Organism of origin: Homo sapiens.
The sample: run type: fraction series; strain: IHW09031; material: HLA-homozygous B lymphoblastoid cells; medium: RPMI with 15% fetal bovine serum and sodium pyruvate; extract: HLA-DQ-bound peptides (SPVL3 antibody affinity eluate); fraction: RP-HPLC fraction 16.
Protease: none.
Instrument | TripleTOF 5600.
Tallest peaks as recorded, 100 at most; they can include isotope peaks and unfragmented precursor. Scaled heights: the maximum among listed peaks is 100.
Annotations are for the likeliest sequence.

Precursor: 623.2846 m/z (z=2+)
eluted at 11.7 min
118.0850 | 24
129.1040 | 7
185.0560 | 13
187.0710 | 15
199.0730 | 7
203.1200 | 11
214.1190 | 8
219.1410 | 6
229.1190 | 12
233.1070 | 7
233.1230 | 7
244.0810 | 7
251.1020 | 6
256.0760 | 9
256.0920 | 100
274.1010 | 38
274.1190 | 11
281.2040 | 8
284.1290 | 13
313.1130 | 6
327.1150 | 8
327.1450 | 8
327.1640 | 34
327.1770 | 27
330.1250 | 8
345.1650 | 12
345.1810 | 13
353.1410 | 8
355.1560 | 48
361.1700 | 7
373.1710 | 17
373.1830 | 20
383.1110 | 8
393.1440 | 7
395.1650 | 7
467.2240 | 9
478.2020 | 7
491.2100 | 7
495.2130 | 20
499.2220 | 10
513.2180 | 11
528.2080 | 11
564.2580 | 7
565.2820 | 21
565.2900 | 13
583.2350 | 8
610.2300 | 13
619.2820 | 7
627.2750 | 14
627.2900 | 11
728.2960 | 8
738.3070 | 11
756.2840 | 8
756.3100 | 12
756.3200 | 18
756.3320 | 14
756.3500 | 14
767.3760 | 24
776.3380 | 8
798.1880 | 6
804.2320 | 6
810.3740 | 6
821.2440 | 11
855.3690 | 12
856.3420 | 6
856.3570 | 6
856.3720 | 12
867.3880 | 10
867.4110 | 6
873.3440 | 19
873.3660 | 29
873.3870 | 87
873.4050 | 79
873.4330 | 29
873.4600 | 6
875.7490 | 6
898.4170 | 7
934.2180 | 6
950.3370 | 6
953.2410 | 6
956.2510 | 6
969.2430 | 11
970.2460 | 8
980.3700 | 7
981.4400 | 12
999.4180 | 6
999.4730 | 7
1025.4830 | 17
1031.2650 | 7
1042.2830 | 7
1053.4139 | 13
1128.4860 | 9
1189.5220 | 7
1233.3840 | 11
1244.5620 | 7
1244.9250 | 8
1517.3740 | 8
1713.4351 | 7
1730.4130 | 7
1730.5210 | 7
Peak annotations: b3-H2O 256.0920; y8 873.3870; b4-H2O 355.1560; b3 274.1010; y1 118.0850; b4 373.1710; b2 187.0710; internal PANTEN 627.2750; b8 756.3500; a4 345.1810; b10-H2O 981.4400; y8-NH3 856.3720; y2-H2O 229.1190; y8-H2O 855.3690; b9-H2O 867.3880; b11 1128.4860; y7 776.3380; y3 361.1700; b10 999.4180
Best candidate: ADSVPANTENEV
Certainty: near certain, 99%
Mass error: +2.1 ppm; Cleavages seen: 8 of 11; Order not fixed by the main ion series: A1-D2, A6-T8